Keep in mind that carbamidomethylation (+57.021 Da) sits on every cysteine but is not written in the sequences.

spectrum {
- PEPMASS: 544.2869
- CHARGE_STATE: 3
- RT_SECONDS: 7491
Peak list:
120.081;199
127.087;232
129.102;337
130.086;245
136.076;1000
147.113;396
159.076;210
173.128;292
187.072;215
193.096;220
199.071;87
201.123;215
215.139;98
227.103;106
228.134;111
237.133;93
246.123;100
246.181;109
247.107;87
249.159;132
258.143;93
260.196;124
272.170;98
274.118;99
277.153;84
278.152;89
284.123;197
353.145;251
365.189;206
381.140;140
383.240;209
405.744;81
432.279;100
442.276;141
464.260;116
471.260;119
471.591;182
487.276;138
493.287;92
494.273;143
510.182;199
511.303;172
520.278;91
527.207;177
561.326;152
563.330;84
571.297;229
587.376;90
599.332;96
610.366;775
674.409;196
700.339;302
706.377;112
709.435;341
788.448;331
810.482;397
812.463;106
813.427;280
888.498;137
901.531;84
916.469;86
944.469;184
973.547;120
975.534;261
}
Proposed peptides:
#1 [+43.0058]-EDKELYTVVQHVK (99%)
Modified residues: carbamylation on the N-terminus; Cleavages seen: 8 of 12; Source protein: Wings apart-like protein homolog (WAPL, Q7Z5K2); Protein's organism: Homo sapiens; Measured neutral mass: 1629.839 Da; Residues whose order the peaks leave open: E1-L5
Fragment ions: y1 (147.113), y2 (246.181), y3 (383.240), y4 (511.303), y5 (610.366), y6 (709.435), y7 (810.482), y7++ (405.744), y8 (973.547), y8++ (487.276), y1-H2O (129.102), y1-NH3 (130.086), y4-H2O (493.287), y4-NH3 (494.273), y10-H2O++ (599.332), b4-H2O (527.207), int VVQH (464.260), Y immonium (136.076)

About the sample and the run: Source species: Homo sapiens. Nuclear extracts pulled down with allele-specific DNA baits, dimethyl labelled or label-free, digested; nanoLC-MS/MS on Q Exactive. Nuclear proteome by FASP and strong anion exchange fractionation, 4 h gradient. Recorded for this sample: strain: LoVo. Digestion of the proteins employed trypsin. Fragmentation method: HCD.